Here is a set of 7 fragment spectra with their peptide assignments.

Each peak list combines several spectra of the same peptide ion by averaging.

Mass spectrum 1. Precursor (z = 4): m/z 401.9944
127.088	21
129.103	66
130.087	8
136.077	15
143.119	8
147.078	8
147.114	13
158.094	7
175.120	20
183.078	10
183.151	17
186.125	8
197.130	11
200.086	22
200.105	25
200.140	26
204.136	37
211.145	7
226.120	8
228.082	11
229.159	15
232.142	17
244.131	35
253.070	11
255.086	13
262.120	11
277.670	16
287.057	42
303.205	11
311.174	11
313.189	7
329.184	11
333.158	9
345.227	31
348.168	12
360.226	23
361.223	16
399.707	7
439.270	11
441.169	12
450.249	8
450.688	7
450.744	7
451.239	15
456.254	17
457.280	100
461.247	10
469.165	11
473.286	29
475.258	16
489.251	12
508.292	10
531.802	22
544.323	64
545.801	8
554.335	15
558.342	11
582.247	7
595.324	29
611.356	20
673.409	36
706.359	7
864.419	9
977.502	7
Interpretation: IKGPILC(cam)LVGPPGVGK
Confidence: 90%
Lower-ranked matches: none in contention
Peak identities:
127.088	21	?
129.103	66	y1-H2O
130.087	8	y1-NH3
136.077	15	?
143.119	8	?
147.078	8	?
147.114	13	y1
158.094	7	?
175.120	20	?
183.078	10	?
183.151	17	?
186.125	8	y2-H2O
197.130	11	?
200.086	22	?
200.105	25	?
200.140	26	?
204.136	37	y2
211.145	7	?
226.120	8	?
228.082	11	?
229.159	15	?
232.142	17	?
244.131	35	?
253.070	11	?
255.086	13	?
262.120	11	?
277.670	16	y6++
287.057	42	?
303.205	11	y3
311.174	11	int. PGVG
313.189	7	?
329.184	11	?
333.158	9	?
345.227	31	?
348.168	12	?
360.226	23	y4
361.223	16	?
399.707	7	?
439.270	11	b8-H2O++
441.169	12	?
450.249	8	?
450.688	7	?
450.744	7	?
451.239	15	?
456.254	17	?
457.280	100	y5
461.247	10	?
469.165	11	?
473.286	29	?
475.258	16	?
489.251	12	?
508.292	10	?
531.802	22	?
544.323	64	?
545.801	8	?
554.335	15	y6
558.342	11	?
582.247	7	?
595.324	29	?
611.356	20	y7
673.409	36	?
706.359	7	?
864.419	9	?
977.502	7	?

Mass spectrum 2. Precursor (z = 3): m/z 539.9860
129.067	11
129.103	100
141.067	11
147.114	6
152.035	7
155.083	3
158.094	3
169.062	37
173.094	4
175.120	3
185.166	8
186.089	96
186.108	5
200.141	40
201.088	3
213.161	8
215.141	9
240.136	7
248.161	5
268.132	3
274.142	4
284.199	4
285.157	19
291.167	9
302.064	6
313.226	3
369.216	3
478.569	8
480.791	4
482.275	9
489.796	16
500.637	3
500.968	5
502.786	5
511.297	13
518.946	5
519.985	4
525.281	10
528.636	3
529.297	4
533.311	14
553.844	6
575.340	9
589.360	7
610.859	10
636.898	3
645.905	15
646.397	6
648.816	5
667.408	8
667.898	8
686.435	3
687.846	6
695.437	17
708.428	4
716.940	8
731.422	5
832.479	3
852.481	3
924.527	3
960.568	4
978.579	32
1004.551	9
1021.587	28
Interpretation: GQVLAKPGTIKPHT(carb)K
Confidence: 99%
Lower-ranked matches: none in contention
Peak identities:
129.067	11	?
129.103	100	y1-H2O
141.067	11	?
147.114	6	y1
152.035	7	?
155.083	3	?
158.094	3	a2
169.062	37	b2-NH3
173.094	4	?
175.120	3	?
185.166	8	?
186.089	96	b2
186.108	5	?
200.141	40	?
201.088	3	?
213.161	8	?
215.141	9	?
240.136	7	?
248.161	5	?
268.132	3	b3-NH3
274.142	4	y2-NH3
284.199	4	int. VLA
285.157	19	b3
291.167	9	y2
302.064	6	?
313.226	3	int. LAK
369.216	3	int. PGTI
478.569	8	?
480.791	4	?
482.275	9	?
489.796	16	?
500.637	3	?
500.968	5	?
502.786	5	y9-NH3++
511.297	13	y9++
518.946	5	?
519.985	4	?
525.281	10	y4
528.636	3	?
529.297	4	?
533.311	14	?
553.844	6	?
575.340	9	y10++
589.360	7	?
610.859	10	y11++
636.898	3	?
645.905	15	?
646.397	6	?
648.816	5	?
667.408	8	y12++
667.898	8	y12++ iso1
686.435	3	?
687.846	6	?
695.437	17	?
708.428	4	y13-NH3++
716.940	8	y13++
731.422	5	?
832.479	3	?
852.481	3	?
924.527	3	y8
960.568	4	?
978.579	32	?
1004.551	9	y9-NH3
1021.587	28	y9

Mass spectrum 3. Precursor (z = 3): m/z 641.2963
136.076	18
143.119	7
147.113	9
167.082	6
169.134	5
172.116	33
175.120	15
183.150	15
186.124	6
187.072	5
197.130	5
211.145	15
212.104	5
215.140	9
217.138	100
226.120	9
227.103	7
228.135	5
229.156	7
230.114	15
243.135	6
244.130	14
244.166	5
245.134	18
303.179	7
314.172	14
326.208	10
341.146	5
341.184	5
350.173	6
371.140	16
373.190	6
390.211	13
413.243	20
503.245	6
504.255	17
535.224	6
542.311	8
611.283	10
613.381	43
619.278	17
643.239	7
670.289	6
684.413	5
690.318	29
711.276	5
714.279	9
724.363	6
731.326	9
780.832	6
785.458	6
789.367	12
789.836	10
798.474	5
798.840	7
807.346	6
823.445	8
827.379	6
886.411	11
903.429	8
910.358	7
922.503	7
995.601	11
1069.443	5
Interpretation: MIQEQTM(co2)LNVADNSGAR
Confidence: 99%
Lower-ranked matches: none in contention
Peak identities:
136.076	18	?
143.119	7	?
147.113	9	?
167.082	6	?
169.134	5	?
172.116	33	?
175.120	15	y1
183.150	15	?
186.124	6	?
187.072	5	?
197.130	5	?
211.145	15	?
212.104	5	?
215.140	9	?
217.138	100	a2
226.120	9	?
227.103	7	?
228.135	5	?
229.156	7	?
230.114	15	?
243.135	6	?
244.130	14	?
244.166	5	?
245.134	18	b2
303.179	7	y3
314.172	14	?
326.208	10	?
341.146	5	?
341.184	5	?
350.173	6	?
371.140	16	?
373.190	6	b3
390.211	13	y4
413.243	20	?
503.245	6	?
504.255	17	y5
535.224	6	?
542.311	8	?
611.283	10	?
613.381	43	?
619.278	17	y6
643.239	7	?
670.289	6	?
684.413	5	?
690.318	29	y7
711.276	5	?
714.279	9	?
724.363	6	?
731.326	9	b6
780.832	6	?
785.458	6	?
789.367	12	y8
789.836	10	?
798.474	5	?
798.840	7	?
807.346	6	?
823.445	8	?
827.379	6	?
886.411	11	y9-NH3
903.429	8	y9
910.358	7	?
922.503	7	?
995.601	11	?
1069.443	5	?

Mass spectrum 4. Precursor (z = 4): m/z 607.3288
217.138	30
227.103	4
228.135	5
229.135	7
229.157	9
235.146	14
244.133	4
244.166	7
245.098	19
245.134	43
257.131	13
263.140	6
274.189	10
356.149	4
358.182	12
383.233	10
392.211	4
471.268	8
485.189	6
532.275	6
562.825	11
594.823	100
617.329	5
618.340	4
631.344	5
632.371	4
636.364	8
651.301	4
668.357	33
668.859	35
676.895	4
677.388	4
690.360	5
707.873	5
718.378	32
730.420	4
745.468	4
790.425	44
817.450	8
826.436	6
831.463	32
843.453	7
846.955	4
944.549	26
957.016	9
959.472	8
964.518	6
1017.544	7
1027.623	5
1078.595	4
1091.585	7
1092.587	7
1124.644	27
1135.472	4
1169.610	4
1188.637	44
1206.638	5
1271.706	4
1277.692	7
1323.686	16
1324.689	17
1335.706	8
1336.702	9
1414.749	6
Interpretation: ASAFGKLRIM(ox)FPM(ox)IISVEEVR
Confidence: 90%
Lower-ranked matches: none in contention
Peak identities:
217.138	30	?
227.103	4	?
228.135	5	?
229.135	7	?
229.157	9	?
235.146	14	?
244.133	4	?
244.166	7	?
245.098	19	?
245.134	43	?
257.131	13	?
263.140	6	?
274.189	10	y2
356.149	4	?
358.182	12	int. PM(ox)I
383.233	10	?
392.211	4	?
471.268	8	int. PM(ox)II
485.189	6	?
532.275	6	y4
562.825	11	y10-CH4SO++
594.823	100	y10++
617.329	5	?
618.340	4	?
631.344	5	y5
632.371	4	b17+++
636.364	8	?
651.301	4	?
668.357	33	b12++
668.859	35	b12++ iso1
676.895	4	?
677.388	4	?
690.360	5	?
707.873	5	?
718.378	32	y6
730.420	4	?
745.468	4	?
790.425	44	?
817.450	8	?
826.436	6	?
831.463	32	b8
843.453	7	?
846.955	4	?
944.549	26	b9
957.016	9	?
959.472	8	?
964.518	6	?
1017.544	7	?
1027.623	5	b10-CH4SO
1078.595	4	?
1091.585	7	b10
1092.587	7	b10 iso1
1124.644	27	y10-CH4SO
1135.472	4	?
1169.610	4	y20-NH3++
1188.637	44	y10
1206.638	5	?
1271.706	4	y11-CH4SO
1277.692	7	?
1323.686	16	?
1324.689	17	?
1335.706	8	b12
1336.702	9	b12 iso1
1414.749	6	?

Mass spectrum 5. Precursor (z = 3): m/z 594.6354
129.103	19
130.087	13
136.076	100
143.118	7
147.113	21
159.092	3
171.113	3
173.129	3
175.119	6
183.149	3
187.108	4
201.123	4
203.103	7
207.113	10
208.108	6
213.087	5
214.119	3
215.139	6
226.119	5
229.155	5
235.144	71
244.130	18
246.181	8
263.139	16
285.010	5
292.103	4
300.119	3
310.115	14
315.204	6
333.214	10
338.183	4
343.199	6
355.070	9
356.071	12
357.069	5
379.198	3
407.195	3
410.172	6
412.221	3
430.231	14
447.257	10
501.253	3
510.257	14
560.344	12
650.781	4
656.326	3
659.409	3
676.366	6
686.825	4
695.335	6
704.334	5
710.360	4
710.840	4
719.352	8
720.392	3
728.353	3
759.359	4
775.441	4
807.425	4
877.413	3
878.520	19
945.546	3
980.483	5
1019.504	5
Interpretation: VYSGVVNSGD(co2)TVLNSVK
Confidence: 99%
Lower-ranked matches: none in contention
Peak identities:
129.103	19	y1-H2O
130.087	13	y1-NH3
136.076	100	imm Y
143.118	7	?
147.113	21	y1
159.092	3	?
171.113	3	?
173.129	3	int. TV-CO
175.119	6	?
183.149	3	?
187.108	4	int. SV
201.123	4	int. TV
203.103	7	?
207.113	10	?
208.108	6	?
213.087	5	?
214.119	3	int. VN
215.139	6	?
226.119	5	int. SGV-H2O
229.155	5	y2-NH3
235.144	71	a2
244.130	18	int. SGV
246.181	8	y2
263.139	16	b2
285.010	5	?
292.103	4	?
300.119	3	?
310.115	14	?
315.204	6	y3-H2O
333.214	10	y3
338.183	4	?
343.199	6	int. SGVV
355.070	9	?
356.071	12	?
357.069	5	?
379.198	3	a4
407.195	3	b4
410.172	6	?
412.221	3	?
430.231	14	y4-NH3
447.257	10	y4
501.253	3	?
510.257	14	?
560.344	12	y5
650.781	4	?
656.326	3	?
659.409	3	y6
676.366	6	?
686.825	4	?
695.335	6	?
704.334	5	?
710.360	4	?
710.840	4	?
719.352	8	?
720.392	3	?
728.353	3	?
759.359	4	?
775.441	4	?
807.425	4	?
877.413	3	?
878.520	19	?
945.546	3	?
980.483	5	?
1019.504	5	?

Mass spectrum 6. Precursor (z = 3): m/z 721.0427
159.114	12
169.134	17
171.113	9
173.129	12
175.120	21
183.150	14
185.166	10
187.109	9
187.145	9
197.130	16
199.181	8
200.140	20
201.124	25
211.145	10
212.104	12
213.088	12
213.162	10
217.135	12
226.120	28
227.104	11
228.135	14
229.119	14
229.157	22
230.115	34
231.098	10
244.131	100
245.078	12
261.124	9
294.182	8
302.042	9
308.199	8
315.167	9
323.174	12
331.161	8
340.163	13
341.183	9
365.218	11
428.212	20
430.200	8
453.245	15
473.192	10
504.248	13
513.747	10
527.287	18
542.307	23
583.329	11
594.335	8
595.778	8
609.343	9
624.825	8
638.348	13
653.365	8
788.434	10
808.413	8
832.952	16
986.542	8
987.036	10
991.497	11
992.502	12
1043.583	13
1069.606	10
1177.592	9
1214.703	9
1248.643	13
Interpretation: DLDEIITIAGQELNEKGFR
Confidence: 90%
Lower-ranked matches: none in contention
Peak identities:
159.114	12	?
169.134	17	?
171.113	9	?
173.129	12	?
175.120	21	y1
183.150	14	?
185.166	10	?
187.109	9	?
187.145	9	?
197.130	16	?
199.181	8	?
200.140	20	?
201.124	25	a2
211.145	10	?
212.104	12	?
213.088	12	?
213.162	10	?
217.135	12	?
226.120	28	?
227.104	11	?
228.135	14	?
229.119	14	b2
229.157	22	?
230.115	34	?
231.098	10	?
244.131	100	?
245.078	12	?
261.124	9	?
294.182	8	?
302.042	9	?
308.199	8	?
315.167	9	?
323.174	12	?
331.161	8	?
340.163	13	?
341.183	9	?
365.218	11	?
428.212	20	?
430.200	8	?
453.245	15	?
473.192	10	b4
504.248	13	?
513.747	10	?
527.287	18	?
542.307	23	?
583.329	11	?
594.335	8	?
595.778	8	?
609.343	9	?
624.825	8	y11++
638.348	13	?
653.365	8	?
788.434	10	y14++
808.413	8	?
832.952	16	?
986.542	8	?
987.036	10	?
991.497	11	?
992.502	12	?
1043.583	13	?
1069.606	10	?
1177.592	9	?
1214.703	9	?
1248.643	13	y11

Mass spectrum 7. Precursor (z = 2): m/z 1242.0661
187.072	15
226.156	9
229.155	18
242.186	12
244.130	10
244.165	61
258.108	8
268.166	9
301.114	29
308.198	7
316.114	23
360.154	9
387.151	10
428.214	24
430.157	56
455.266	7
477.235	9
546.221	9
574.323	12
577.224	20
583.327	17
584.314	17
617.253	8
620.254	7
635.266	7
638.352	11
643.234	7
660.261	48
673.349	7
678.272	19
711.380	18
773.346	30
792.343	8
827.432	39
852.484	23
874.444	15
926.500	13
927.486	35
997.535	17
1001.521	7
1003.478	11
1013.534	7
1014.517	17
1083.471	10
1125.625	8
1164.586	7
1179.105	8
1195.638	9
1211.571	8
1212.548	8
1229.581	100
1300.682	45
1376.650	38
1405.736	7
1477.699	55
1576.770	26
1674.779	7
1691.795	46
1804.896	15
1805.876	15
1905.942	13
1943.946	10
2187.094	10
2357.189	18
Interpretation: AGEE(co2)FTIDVTFPEEYHAENLK
Confidence: 90%
Lower-ranked matches: AGE(co2)EFTIDVTFPEEYHAENLK (confidence 5%)
The peaks do not settle the modification site.
Peak identities for the leading candidate:
187.072	15	?
226.156	9	?
229.155	18	?
242.186	12	y2-H2O
244.130	10	?
244.165	61	?
258.108	8	b3
268.166	9	?
301.114	29	?
308.198	7	?
316.114	23	?
360.154	9	?
387.151	10	?
428.214	24	int. AENL
430.157	56	?
455.266	7	?
477.235	9	int. FTID
546.221	9	?
574.323	12	y5
577.224	20	?
583.327	17	?
584.314	17	?
617.253	8	?
620.254	7	?
635.266	7	?
638.352	11	?
643.234	7	?
660.261	48	?
673.349	7	?
678.272	19	?
711.380	18	y6
773.346	30	?
792.343	8	b7
827.432	39	?
852.484	23	?
874.444	15	y7
926.500	13	?
927.486	35	?
997.535	17	?
1001.521	7	?
1003.478	11	y8
1013.534	7	?
1014.517	17	?
1083.471	10	?
1125.625	8	?
1164.586	7	?
1179.105	8	?
1195.638	9	?
1211.571	8	y10-H2O
1212.548	8	y10-NH3
1229.581	100	y10
1300.682	45	?
1376.650	38	y11
1405.736	7	?
1477.699	55	y12
1576.770	26	y13
1674.779	7	y14-NH3
1691.795	46	y14
1804.896	15	y15
1805.876	15	y15 iso1
1905.942	13	y16
1943.946	10	?
2187.094	10	?
2357.189	18	?

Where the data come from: This sample is of Escherichia coli origin. Fragmented by HCD.